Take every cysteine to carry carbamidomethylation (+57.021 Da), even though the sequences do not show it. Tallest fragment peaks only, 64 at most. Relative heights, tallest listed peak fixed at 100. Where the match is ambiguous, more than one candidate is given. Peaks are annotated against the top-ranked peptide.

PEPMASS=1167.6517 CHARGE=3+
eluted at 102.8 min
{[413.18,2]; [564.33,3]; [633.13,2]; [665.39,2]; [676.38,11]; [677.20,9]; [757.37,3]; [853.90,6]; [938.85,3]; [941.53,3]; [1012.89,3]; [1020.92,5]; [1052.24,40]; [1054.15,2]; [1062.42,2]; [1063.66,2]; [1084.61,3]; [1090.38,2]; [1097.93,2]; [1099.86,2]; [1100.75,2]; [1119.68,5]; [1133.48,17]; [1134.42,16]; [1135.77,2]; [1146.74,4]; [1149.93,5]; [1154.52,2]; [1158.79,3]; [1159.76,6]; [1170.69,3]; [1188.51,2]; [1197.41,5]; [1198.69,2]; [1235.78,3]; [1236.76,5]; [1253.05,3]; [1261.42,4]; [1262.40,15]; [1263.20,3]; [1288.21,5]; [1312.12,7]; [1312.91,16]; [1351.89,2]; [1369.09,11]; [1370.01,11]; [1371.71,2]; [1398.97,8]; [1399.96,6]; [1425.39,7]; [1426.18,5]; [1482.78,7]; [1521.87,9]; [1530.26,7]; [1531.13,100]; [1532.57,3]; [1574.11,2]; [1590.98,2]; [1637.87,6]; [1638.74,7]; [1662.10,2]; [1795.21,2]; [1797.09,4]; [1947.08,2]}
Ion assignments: no ion series assigned
Candidate: no peptide assigned
Neutral mass: 3499.933 Da

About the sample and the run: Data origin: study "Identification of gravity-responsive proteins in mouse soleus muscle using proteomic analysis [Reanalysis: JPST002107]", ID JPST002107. Source species: Mus musculus. Enzymatic digestion was performed using trypsin. Spectra were recorded on LTQ Orbitrap Elite using CID fragmentation. Low-resolution MS/MS; allow 0.5 m/z on fragment masses.